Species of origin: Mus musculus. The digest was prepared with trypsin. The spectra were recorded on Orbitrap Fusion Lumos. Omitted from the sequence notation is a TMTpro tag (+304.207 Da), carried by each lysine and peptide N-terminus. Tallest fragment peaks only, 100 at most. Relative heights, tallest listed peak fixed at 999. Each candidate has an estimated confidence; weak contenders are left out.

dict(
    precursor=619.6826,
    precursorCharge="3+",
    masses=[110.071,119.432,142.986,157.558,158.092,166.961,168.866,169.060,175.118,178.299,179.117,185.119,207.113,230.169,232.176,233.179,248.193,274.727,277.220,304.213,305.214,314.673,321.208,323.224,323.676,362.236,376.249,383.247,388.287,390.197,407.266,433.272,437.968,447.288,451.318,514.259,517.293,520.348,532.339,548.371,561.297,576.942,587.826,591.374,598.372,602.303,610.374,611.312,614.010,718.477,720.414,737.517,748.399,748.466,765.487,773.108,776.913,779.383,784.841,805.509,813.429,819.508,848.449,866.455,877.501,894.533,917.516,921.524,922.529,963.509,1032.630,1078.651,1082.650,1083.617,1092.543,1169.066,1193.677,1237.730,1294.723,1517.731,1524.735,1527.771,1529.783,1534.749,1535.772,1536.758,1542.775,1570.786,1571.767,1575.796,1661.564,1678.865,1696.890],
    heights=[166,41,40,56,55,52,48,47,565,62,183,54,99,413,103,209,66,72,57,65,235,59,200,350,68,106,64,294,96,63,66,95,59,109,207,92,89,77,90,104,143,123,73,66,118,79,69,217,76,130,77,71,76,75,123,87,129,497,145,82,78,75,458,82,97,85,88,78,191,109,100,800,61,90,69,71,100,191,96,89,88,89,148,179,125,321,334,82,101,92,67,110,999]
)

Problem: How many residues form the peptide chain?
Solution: Residue count: 12.

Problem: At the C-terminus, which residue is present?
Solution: R = arginine.

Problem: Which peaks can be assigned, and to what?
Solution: y1 (175.118), y2^2 (304.213), y4 (765.487), y4^2 (383.247), y5 (894.533), y7 (1078.651), y8 (1193.677), y9 (1294.723), y11^2 (748.399), b1 (362.236), b5 (779.383), b7 (963.509), b8 (1092.543), y1-17 (158.092), y4-17 (748.466), y5-17 (877.501), prec-17^3 (614.010), int SAK (591.374), int ESAK (720.414), cleaved tag (305.214)

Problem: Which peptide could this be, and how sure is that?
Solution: GNSTDALESAKR
Confidence in the match: 99%

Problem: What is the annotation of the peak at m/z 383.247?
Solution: You are looking at y4^2 at m/z 383.247, which corresponds to the last 4 residues (SAKR), charge 2+.

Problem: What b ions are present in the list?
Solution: b1, b5, b7 and b8.

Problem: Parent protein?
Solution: Peroxisomal membrane protein 11B (Pex11b, Q9Z210), residues 62 to 73; number of other genes with the same peptide: 1.

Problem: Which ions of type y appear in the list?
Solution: y1, y2, y4, y5, y7, y8, y9 and y11.